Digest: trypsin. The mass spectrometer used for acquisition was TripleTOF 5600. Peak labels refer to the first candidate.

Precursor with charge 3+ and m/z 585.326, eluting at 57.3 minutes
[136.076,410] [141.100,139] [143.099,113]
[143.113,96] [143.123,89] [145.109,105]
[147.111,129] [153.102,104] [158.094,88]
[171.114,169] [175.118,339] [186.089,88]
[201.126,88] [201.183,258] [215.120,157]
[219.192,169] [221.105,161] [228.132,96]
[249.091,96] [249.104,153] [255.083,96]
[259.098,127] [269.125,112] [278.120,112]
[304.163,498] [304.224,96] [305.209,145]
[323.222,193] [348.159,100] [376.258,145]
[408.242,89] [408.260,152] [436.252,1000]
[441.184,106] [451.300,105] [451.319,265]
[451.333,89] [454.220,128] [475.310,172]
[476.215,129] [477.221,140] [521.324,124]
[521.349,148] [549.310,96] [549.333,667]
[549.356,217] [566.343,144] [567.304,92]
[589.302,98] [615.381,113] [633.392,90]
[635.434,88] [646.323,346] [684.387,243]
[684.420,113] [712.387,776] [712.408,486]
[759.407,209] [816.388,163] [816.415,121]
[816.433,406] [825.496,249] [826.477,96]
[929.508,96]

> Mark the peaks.
y1 +R (175.12), y2 +E (304.16), y4 +GD (476.22), y5 +L (589.30), y6 +G (646.32), y7 +L (759.41), y8 +G (816.42), y9 +I (929.51), b1 +[+304.2054]-M (436.25), b2 +L (549.33), b3 +Y (712.41), b4 +I (825.50), y1-NH3 (158.09), a1 (408.26), a2 (521.35), a3 (684.42), int IG (171.11), imm Y (136.08)

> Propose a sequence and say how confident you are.
[+304.2054]-MLYIIGLGLGDER [99%]

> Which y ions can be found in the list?
y1, y2, y4, y5, y6, y7, y8 and y9.

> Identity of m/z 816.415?
The signal at m/z 816.415 is annotated y8: the last 8 residues (GLGLGDER), charge 1+.

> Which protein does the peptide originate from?
diphthine methyl ester synthase (Ahy_A01g000609, A0A445EKN9), residues 102 to 114; it is shared, with other genes numbering 1.